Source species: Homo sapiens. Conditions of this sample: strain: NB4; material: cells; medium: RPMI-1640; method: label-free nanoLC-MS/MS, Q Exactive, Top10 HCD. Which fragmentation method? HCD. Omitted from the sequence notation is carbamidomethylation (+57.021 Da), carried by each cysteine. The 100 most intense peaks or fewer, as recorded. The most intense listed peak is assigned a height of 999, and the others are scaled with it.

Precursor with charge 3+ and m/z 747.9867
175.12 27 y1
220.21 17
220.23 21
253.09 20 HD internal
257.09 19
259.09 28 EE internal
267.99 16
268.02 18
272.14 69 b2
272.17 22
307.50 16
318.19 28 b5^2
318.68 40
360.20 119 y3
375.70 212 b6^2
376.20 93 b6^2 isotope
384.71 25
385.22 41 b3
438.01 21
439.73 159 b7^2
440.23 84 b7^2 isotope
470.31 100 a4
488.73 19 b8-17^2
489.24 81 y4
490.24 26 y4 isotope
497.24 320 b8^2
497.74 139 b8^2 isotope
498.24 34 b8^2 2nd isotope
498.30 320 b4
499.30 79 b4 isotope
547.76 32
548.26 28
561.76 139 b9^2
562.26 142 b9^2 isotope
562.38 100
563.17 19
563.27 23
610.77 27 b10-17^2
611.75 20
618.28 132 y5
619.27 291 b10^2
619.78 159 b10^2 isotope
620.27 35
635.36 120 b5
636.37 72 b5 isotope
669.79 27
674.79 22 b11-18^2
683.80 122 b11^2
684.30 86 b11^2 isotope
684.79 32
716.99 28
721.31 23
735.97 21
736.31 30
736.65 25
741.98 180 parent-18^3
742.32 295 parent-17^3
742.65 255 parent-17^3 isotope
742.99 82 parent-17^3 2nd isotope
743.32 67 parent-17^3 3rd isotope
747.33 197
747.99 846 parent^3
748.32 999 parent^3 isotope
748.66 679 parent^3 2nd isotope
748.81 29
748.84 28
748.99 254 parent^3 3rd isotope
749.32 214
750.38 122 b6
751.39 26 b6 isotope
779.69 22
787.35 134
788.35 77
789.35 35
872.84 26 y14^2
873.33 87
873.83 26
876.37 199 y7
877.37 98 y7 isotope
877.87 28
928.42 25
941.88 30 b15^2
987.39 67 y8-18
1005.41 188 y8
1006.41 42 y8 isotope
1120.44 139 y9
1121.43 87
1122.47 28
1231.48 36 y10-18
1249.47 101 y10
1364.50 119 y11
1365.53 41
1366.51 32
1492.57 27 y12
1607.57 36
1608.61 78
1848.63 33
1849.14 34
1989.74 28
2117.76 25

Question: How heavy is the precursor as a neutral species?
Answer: Taking the proton mass 1.00728 off the m/z and then multiplying by 3 gives 2240.938 Da.

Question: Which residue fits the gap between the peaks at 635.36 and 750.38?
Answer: The spacing comes out at 115.02. That corresponds to aspartate (D), residue mass 115.03.

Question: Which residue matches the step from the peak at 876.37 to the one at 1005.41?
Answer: It works out to 129.04, which fits glutamate (E) (residue mass 129.04).

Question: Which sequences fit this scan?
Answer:
1. RDLIHDQDEDEEEEEGQR (almost certain, 99%)

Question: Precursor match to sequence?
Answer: The expected m/z is 747.9879, making the error -1.6 ppm.

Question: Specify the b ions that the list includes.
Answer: b2, b3, b4, b5, b6, b7, b8, b9, b10, b11 and b15.